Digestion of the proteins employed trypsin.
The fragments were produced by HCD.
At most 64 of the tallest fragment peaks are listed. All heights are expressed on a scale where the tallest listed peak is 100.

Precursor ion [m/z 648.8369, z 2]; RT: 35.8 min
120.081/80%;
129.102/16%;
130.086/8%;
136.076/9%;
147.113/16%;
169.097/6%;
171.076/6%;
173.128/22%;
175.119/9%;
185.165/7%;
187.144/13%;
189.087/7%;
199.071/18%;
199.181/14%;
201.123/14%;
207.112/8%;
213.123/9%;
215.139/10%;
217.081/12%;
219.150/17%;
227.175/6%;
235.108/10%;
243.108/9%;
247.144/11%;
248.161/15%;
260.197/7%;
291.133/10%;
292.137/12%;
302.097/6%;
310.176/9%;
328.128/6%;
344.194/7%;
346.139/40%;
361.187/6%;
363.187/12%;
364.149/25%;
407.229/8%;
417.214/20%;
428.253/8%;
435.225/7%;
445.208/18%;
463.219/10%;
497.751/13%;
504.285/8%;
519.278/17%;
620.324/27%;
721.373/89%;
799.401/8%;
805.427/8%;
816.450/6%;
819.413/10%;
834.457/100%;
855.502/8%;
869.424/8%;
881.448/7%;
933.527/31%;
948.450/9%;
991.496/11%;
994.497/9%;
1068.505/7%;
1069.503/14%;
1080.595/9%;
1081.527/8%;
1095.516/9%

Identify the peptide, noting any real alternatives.
ESFVITTGVDTK
Match confidence: confident

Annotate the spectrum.
imm F: 120.081
y1-18: 129.102
y1-17: 130.086
y1: 147.113
int IT-28: 187.144
a2: 189.087
b2-18: 199.071
int SF-28: 207.112
int IT: 215.139
b2: 217.081
int FV-28: 219.150
int SF: 235.108
int FV: 247.144
y2: 248.161
b3-18: 346.139
y7(2+): 361.187
y3: 363.187
b3: 364.149
a4: 435.225
b4-18: 445.208
b4: 463.219
y5: 519.278
y6: 620.324
y7: 721.373
y8-18: 816.450
y8: 834.457
y9: 933.527
y10: 1080.595

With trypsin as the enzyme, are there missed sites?
It has none.